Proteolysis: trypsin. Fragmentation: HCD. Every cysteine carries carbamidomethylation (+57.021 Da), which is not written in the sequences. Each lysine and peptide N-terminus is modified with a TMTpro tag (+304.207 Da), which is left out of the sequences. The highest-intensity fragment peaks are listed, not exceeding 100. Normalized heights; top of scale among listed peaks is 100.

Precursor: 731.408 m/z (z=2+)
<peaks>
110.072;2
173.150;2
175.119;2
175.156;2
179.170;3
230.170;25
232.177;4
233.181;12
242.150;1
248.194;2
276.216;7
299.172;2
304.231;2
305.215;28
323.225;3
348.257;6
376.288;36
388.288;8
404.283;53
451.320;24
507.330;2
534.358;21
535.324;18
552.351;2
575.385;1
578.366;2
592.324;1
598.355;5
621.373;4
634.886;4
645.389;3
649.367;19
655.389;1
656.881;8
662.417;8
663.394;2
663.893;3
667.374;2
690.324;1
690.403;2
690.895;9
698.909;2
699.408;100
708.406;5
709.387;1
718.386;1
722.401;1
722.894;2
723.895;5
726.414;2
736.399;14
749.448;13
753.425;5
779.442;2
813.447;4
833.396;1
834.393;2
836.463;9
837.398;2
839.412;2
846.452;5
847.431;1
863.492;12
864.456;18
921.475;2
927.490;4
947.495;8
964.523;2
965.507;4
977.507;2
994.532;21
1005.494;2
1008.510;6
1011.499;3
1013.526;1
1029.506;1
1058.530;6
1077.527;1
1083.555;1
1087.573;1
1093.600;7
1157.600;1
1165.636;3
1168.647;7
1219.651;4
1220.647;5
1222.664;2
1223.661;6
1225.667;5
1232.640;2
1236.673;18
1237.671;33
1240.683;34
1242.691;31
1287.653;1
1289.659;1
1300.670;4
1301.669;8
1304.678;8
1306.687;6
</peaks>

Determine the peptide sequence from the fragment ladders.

Neutral mass 1460.801 Da (precursor m/z 731.408, 2+).

In the y series, reading runs from the C-terminus and begins at water plus a proton (19.018):
y1 451.320: +432.302 = K(+304.21)
y2 598.355: +147.035 = M(+15.99)
y3 726.414: +128.059 = Q
y4 813.447: +87.033 = S
y5 927.490: +114.043 = N
y6 1058.530: +131.040 = M
Remaining mass between the last y ion and MH+: 403.28 = V with the terminal +304.21

b series read N-terminus first; origin at a proton (1.007):
b1 404.283: +403.276 = V with the terminal +304.21
b2 535.324: +131.041 = M
b3 649.367: +114.043 = N
b4 736.399: +87.032 = S
b5 864.456: +128.057 = Q
b6 1011.499: +147.043 = M(+15.99)
What is left from the last b ion to MH+ less water: 432.30 = K(+304.21)

The peptide matched here is VMNSQM[Oxidation]K; its mass is calculated as 1460.798 Da.

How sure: 99%
Ion assignments:
whole tag	305.215
a1	376.288
b1	404.283
y1	451.320
a2	507.330
y2-CH4SO	534.358
b2	535.324
y2	598.355
a3	621.373
b3	649.367
y3-CH4SO	662.417
parent-CH4SO²⁺	699.408
y3-H2O	708.406
y3-NH3	709.387
b4-H2O	718.386
parent-H2O²⁺	722.401
parent-NH3²⁺	722.894
y3	726.414
b4	736.399
y4-CH4SO	749.448
y4	813.447
a5	836.463
b5-H2O	846.452
b5-NH3	847.431
y5-CH4SO	863.492
b5	864.456
y5	927.490
b6-CH4SO	947.495
y6-CH4SO	994.532
b6	1011.499
y6	1058.530